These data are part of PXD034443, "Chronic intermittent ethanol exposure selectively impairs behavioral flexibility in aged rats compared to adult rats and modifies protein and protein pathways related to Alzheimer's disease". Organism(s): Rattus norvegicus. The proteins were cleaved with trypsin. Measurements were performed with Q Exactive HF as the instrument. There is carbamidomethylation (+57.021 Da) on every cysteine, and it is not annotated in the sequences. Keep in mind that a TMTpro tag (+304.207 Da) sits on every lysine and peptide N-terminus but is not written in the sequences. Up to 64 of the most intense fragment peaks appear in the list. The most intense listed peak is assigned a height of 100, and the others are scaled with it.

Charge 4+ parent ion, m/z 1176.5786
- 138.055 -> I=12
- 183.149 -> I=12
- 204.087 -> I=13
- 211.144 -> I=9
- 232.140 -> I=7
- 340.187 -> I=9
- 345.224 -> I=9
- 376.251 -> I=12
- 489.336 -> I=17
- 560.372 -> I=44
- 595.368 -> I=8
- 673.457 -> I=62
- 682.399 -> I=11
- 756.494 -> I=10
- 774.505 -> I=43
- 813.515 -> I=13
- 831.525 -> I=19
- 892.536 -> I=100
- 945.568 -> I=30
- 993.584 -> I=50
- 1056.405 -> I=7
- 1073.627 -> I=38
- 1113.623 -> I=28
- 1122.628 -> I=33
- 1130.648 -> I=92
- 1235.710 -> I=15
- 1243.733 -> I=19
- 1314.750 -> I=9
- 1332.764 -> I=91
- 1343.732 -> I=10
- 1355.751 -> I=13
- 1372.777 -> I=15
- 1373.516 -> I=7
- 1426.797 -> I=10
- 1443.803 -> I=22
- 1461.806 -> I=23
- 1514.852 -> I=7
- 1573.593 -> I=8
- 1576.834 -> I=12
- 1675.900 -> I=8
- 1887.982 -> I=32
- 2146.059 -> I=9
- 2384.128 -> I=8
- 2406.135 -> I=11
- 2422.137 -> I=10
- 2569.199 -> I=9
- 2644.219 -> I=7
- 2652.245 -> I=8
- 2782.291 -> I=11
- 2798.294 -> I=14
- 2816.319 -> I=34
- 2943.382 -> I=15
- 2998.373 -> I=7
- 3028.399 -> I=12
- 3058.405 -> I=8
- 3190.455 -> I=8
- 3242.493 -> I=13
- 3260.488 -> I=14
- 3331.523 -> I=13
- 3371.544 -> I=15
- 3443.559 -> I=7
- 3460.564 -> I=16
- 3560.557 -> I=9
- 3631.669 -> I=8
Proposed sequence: ALALTGNQGIEAAMDWLMEHEDDPDVDEPLETPLSHILGR (99%)
Elemental formula: C198[13C]7H321N51[15N]2O69S2
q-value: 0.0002
Measured neutral mass: 4702.285 Da
Labelled peaks:
* 183.149 = internal-PL-CO
* 211.144 = internal-PL
* 232.140 = y2
* 340.187 = internal-EPL
* 345.224 = y3
* 376.251 = b1
* 489.336 = b2
* 560.372 = b3
* 595.368 = y5
* 673.457 = b4
* 682.399 = y6
* 756.494 = b5-H2O
* 774.505 = b5
* 813.515 = b6-H2O
* 831.525 = b6
* 892.536 = y8
* 945.568 = b7
* 993.584 = y9
* 1073.627 = b8
* 1113.623 = b9-NH3
* 1122.628 = y10
* 1130.648 = b9
* 1235.710 = y11
* 1243.733 = b10
* 1314.750 = y12-H2O
* 1332.764 = y12
* 1355.751 = b11-NH3
* 1372.777 = b11
* 1426.797 = b12-NH3
* 1443.803 = b12
* 1461.806 = y13
* 1514.852 = b13
* 1576.834 = y14
* 1675.900 = y15
* 1887.982 = y17
* 2384.128 = y21
* 2644.219 = y23
* 2798.294 = b23-H2O
* 2816.319 = b23
* 2943.382 = y25
* 3028.399 = b25
* 3058.405 = y26
* 3242.493 = b27
* 3260.488 = y28
* 3331.523 = y29
* 3371.544 = b28
* 3443.559 = y30-NH3
* 3460.564 = y30